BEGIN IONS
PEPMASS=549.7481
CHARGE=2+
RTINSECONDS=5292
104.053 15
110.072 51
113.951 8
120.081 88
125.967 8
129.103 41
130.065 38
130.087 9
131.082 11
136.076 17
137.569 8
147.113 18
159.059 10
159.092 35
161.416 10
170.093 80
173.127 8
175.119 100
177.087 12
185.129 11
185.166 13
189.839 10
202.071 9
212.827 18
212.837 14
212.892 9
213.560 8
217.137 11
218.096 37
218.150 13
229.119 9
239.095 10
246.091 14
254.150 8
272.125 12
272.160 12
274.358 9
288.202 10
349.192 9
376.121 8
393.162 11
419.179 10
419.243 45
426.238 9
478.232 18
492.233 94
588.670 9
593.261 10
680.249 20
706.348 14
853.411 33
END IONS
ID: NMFLDEMAK
Probability: 0.90
Other contenders: nothing close
Chemical formula: C47H75N11O15S2; Monoisotopic mass: 1097.4886 Da; Precursor error: -6.3 ppm; Intensity explained: 31%; Backbone bonds with an ion: 7 of 8; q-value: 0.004; Source protein: Nck-associated protein 1 (NCKAP1, Q9Y2A7); Protein's organism: Homo sapiens; Neutral mass: 1097.482 Da; Cleavage: one end was not made by the enzyme; Residues the ladder does not order: N1-M2
Peak annotations: imm(M) = 104.053; imm(F) = 120.081; y1-H2O = 129.103; y1-NH3 = 130.087; y1 = 147.113; a2 = 218.096; y2 = 218.150; b2 = 246.091; y3 = 349.192; int DEM = 376.121; b3 = 393.162; y4 = 478.232; y5 = 593.261; y6 = 706.348; y7 = 853.411

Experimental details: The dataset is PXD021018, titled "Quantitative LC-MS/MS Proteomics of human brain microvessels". Origin (species): Homo sapiens. Label-free quantitative proteomics of microvessels isolated from human brain samples to measure drug-metabolizing enzymes, transporters and other proteins for use in physiologically based pharmacokinetic models. The samples are individual donor brains. Conditions of this sample: material: brain microvessels; extract: tryptic peptides (FASP). For digestion, trypsin was used. Tandem mass spectra were obtained on Q Exactive HF by means of HCD fragmentation.